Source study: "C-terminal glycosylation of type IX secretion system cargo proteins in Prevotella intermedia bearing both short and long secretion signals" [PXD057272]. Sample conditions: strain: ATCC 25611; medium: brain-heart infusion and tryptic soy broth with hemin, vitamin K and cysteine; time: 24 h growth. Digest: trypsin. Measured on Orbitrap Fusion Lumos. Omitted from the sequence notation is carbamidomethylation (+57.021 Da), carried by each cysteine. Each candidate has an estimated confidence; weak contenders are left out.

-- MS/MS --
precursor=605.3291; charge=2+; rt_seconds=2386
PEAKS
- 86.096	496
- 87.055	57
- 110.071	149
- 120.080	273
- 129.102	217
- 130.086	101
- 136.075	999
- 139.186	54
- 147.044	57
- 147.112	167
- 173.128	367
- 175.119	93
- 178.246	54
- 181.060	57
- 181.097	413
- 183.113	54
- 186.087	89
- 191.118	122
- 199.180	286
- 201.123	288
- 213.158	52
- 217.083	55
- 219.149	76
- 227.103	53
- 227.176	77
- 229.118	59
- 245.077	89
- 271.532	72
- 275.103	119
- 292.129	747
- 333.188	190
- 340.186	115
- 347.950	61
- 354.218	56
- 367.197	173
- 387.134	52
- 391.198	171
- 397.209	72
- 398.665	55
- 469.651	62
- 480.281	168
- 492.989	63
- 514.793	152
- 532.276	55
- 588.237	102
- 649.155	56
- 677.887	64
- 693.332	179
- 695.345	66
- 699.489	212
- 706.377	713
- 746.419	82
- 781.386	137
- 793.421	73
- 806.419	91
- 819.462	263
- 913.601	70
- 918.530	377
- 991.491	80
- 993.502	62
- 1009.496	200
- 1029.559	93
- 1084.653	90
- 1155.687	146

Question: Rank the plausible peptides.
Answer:
1. YQVLPEIGYK (99%)

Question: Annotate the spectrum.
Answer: immonium L/I 86.10 | y1-H2O 129.10 | y1-NH3 130.09 | immonium Y 136.08 | y1 147.11 | internal VL 213.16 | internal PE 227.10 | b2-NH3 275.10 | b2 292.13 | internal LPE 340.19 | y3 367.20 | b3 391.20 | internal PEIG 397.21 | y4 480.28 | y9-H2O(2+) 514.79 | y6 706.38 | y7 819.46 | y8 918.53 | y9-NH3 1029.56